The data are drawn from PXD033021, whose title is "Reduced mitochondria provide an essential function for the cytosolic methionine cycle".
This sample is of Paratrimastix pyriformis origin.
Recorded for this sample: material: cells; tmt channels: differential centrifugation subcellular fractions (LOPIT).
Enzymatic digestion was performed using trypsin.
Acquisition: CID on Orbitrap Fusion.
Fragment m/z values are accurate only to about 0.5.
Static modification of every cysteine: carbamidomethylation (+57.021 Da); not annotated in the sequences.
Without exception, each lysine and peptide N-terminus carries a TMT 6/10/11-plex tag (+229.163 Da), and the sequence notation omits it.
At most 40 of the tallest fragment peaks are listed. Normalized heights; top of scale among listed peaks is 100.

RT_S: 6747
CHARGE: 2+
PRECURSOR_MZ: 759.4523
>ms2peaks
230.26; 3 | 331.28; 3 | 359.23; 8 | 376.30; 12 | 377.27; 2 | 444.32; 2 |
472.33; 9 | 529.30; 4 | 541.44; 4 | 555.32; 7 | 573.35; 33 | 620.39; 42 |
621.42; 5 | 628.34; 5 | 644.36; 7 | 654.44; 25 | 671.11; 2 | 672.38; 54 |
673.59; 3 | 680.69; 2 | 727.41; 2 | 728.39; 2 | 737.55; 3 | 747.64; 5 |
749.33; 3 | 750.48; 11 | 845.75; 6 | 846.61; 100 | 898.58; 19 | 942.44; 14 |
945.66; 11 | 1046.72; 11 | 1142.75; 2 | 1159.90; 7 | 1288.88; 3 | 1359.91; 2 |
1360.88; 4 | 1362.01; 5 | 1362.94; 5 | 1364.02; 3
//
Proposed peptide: ELTVPEPFK
Conf.: 99%
Modified residues: only the fixed ones
Chemical formula: C66[13C]8H118N12[15N]2O19
Theoretical neutral mass: 1516.8907 Da
Matched intensity: 81%
Bond coverage: 7 of 8
From protein: Zinc finger protein (PAPYR_435, A0ABQ8UVP6)
Species: Paratrimastix pyriformis
Precursor neutral mass: 1516.890 Da
Ion assignments: {"376.30": "y1 +K", "620.39": "y3 +PF", "749.33": "y4 +E", "846.61": "y5 +P", "945.66": "y6 +V", "1046.72": "y7 +T", "359.23": "b1 +E", "472.33": "b2 +L", "573.35": "b3 +T", "672.38": "b4 +V", "898.58": "b6 +PE", "555.32": "b3-18", "654.44": "b4-18", "331.28": "a1", "444.32": "a2", "644.36": "a4", "750.48": "precursor-18^2", "377.27": "y1 isotope", "621.42": "y3 isotope"}